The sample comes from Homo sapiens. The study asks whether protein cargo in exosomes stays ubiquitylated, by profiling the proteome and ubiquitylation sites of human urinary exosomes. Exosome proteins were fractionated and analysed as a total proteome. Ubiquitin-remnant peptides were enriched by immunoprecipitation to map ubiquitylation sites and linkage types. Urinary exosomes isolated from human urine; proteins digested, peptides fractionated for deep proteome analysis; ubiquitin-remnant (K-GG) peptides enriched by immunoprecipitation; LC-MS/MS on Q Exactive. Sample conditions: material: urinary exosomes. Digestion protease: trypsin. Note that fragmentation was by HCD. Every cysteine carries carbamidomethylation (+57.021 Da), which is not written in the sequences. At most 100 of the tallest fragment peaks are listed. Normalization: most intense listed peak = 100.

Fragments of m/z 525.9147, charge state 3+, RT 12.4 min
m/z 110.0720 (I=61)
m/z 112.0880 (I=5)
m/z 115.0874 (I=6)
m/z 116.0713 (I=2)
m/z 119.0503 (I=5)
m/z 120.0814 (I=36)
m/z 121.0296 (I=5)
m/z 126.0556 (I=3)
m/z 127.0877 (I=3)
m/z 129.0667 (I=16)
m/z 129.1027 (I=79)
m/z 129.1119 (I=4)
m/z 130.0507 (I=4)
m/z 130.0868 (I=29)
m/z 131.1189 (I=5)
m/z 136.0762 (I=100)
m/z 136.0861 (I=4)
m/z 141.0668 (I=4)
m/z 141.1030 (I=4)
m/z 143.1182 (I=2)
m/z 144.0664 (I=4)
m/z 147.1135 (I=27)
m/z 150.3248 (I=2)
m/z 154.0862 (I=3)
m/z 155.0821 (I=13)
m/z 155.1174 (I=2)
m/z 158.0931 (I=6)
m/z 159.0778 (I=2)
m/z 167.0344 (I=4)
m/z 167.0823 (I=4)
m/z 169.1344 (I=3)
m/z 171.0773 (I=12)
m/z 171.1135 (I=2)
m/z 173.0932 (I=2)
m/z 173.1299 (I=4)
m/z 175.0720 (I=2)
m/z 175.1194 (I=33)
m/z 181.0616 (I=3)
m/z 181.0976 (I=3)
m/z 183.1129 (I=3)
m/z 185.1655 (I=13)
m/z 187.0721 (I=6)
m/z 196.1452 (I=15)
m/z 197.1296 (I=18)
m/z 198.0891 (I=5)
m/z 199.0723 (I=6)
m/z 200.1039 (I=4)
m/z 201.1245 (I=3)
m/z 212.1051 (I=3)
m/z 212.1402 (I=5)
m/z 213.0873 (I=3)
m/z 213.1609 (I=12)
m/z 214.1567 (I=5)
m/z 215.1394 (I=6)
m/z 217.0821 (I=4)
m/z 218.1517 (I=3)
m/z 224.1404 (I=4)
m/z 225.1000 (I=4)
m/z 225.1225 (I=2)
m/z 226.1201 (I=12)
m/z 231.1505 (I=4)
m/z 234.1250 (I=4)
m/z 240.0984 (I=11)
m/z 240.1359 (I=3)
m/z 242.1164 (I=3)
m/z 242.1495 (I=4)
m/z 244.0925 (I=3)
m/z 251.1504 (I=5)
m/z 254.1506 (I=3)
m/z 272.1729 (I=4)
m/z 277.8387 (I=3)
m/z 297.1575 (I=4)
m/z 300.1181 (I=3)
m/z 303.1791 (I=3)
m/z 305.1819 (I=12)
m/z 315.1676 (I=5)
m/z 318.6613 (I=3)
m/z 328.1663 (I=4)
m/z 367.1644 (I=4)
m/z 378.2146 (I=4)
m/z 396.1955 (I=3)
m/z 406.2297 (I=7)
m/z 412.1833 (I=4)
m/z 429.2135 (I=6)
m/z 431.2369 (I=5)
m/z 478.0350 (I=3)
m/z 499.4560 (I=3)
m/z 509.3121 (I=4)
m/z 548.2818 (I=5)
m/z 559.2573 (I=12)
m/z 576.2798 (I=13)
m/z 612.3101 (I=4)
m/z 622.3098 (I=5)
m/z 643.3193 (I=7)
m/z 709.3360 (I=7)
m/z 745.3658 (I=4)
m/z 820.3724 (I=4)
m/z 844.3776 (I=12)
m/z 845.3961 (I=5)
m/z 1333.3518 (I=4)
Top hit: KGENFYQSSETSAK (prob. 99%)
PTMs: none | Chemical formula: C67H102N18O26 | Calculated monoisotopic mass: 1574.7213 Da | Error: +0.6 ppm | Share of listed intensity explained: 43% | Source protein: Phosphatidylinositol 3-kinase C2 domain-containing subunit gamma (PIK3C2G, O75747) | Residues: 463-476 | Organism: Homo sapiens
Assignments: [(136.0762, "imm Y"), (129.1027, "y1-H2O"), (120.0814, "imm F"), (130.0868, "y1-NH3"), (147.1135, "y1"), (576.2798, "b5"), (305.1819, "y3"), (559.2573, "b5-NH3"), (406.2297, "y4"), (709.3360, "y7"), (429.2135, "b4"), (548.2818, "a5"), (315.1676, "b3"), (622.3098, "y6"), (412.1833, "b4-NH3"), (297.1575, "b3-H2O"), (820.3724, "y8-NH3"), (218.1517, "y2"), (201.1245, "y2-NH3")]